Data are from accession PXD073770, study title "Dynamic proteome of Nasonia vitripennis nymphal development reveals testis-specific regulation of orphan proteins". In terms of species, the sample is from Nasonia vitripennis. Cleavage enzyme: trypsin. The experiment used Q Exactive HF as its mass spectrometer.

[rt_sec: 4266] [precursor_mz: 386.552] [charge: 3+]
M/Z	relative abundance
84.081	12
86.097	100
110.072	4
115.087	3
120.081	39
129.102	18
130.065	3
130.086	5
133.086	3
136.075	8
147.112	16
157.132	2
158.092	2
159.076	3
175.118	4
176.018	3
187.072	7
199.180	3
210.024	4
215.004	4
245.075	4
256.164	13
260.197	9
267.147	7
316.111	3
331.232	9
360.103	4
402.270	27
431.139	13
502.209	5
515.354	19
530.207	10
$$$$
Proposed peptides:
1) ADEDVIIAALK, almost certain
Modifications: none
Molecular formula: C51H88N12O18
Explained intensity: 75%
Bonds covered: 9 of 10
Order not shown by the fragments: A1-D2
Fragment assignments:
- immonium K-NH3, 84.081
- immonium L/I, 86.097
- y1-H2O, 129.102
- y1-NH3, 130.086
- y1, 147.112
- a2, 159.076
- b2, 187.072
- int. DE, 245.075
- int. IAA, 256.164
- y2, 260.197
- b3, 316.111
- y3, 331.232
- int. DED, 360.103
- y4, 402.270
- b4, 431.139
- a5, 502.209
- y5, 515.354
- b5, 530.207